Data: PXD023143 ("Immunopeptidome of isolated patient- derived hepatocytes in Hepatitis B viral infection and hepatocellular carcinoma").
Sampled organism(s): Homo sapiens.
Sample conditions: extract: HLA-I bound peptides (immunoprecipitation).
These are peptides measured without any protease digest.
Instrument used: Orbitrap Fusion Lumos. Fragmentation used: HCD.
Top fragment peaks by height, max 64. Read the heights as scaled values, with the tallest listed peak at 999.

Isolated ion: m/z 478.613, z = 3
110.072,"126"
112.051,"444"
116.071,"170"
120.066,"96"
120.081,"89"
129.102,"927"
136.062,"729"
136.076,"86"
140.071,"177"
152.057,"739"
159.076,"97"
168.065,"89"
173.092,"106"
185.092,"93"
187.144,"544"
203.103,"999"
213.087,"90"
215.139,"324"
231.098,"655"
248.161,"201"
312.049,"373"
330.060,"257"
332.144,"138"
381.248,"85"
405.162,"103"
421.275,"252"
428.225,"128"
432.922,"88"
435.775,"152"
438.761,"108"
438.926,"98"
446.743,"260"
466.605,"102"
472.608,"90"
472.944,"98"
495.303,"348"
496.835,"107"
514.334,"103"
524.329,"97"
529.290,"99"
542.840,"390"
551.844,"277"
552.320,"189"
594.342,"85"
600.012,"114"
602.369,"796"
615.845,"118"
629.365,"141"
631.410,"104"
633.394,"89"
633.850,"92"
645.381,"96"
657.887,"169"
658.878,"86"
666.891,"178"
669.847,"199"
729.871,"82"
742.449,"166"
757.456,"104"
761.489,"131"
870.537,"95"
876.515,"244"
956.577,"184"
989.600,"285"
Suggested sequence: TETIIDKSKAVKT
Probability correct: 99%
Mods: none | Chemical formula: C62H112N16O22 | Intensity explained: 39% | Cleavages seen: 9 of 12 | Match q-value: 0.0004 | Stretches of unproven order: S8-V11
Peak labels:
- 120.066: y(1) +T
- 248.161: y(2) +K
- 633.394: y(6)
- 761.489: y(7) +K
- 381.248: y(7)(2+)
- 876.515: y(8) +D
- 438.761: y(8)(2+)
- 989.600: y(9) +I
- 495.303: y(9)(2+)
- 551.844: y(10)(2+) +I
- 602.369: y(11)(2+) +T
- 666.891: y(12)(2+) +E
- 231.098: b(2) +TE
- 332.144: b(3) +T
- 657.887: b(12)(2+)
- 116.071: y(2)-17(2+)
- 542.840: y(10)-18(2+)
- 213.087: b(2)-18
- 203.103: a(2)
- 472.608: precursor-18(3+)
- 472.944: precursor-18(3+)+i